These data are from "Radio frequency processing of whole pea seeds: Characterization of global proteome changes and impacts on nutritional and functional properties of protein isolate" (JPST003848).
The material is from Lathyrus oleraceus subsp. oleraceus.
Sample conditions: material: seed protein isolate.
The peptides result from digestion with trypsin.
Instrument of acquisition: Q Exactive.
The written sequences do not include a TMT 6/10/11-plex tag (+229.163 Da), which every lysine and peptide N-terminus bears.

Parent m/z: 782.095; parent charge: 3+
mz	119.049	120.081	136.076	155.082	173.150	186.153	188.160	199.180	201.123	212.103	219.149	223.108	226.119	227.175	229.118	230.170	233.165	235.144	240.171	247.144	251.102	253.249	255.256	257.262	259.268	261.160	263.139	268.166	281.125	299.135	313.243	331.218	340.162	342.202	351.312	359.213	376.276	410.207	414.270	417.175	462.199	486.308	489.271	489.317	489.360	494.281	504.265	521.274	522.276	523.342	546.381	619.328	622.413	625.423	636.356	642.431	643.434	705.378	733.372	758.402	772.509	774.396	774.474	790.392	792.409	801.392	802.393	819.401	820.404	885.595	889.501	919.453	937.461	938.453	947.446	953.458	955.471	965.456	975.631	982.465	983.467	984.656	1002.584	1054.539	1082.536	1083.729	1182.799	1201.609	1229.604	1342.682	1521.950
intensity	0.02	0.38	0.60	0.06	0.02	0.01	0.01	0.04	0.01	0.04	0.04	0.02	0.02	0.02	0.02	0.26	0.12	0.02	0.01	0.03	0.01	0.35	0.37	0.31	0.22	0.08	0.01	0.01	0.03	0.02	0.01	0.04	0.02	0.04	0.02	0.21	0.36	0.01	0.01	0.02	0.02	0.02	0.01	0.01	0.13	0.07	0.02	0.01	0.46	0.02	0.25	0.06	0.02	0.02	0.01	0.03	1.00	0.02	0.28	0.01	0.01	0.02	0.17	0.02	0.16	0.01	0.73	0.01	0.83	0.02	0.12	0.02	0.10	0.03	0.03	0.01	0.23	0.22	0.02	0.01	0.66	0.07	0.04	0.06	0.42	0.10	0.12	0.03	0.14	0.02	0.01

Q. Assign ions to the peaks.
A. 120.081 -> immonium F | 136.076 -> immonium Y | 155.082 -> internal-PG | 199.180 -> internal-LI-CO | 201.123 -> internal-ID-CO | 212.103 -> internal-PN | 219.149 -> internal-VF-CO | 223.108 -> internal-SY-CO | 227.175 -> internal-LI | 229.118 -> internal-ID | 230.170 -> whole tag | 233.165 -> internal-FL-CO | 235.144 -> internal-YV-CO | 247.144 -> internal-VF | 251.102 -> internal-SY | 261.160 -> internal-FL | 263.139 -> internal-YV | 268.166 -> internal-PGL | 281.125 -> internal-PNS-H2O | 299.135 -> internal-PNS | 331.218 -> a1 | 342.202 -> internal-LID | 359.213 -> b1 | 376.276 -> y1 | 410.207 -> internal-YVF | 462.199 -> internal-YPNS | 489.271 -> internal-FLID | 489.360 -> y2 | 494.281 -> a2 | 504.265 -> b2-H2O | 522.276 -> b2 | 546.381 -> y3 | 619.328 -> b3 | 625.423 -> y4-H2O | 643.434 -> y4 | 705.378 -> a4 | 733.372 -> b4 | 774.474 -> y5 | 792.409 -> a5 | 802.393 -> b5-H2O | 820.404 -> b5 | 889.501 -> y6 | 955.471 -> a6 | 965.456 -> b6-H2O | 983.467 -> b6 | 1002.584 -> y7 | 1054.539 -> a7 | 1082.536 -> b7 | 1201.609 -> a8 | 1229.604 -> b8 | 1342.682 -> b9

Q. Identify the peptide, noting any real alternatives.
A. EYPNSYVFLIDMPGLK - confident, 99%

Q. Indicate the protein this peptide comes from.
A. SHSP domain-containing protein (KIW84_060603, A0A9D4W3E6, Pisum sativum), residues 57 to 72.

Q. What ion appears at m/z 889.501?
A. You are looking at y6 at m/z 889.501, which corresponds to the last 6 residues (DMPGLK), charge 1+.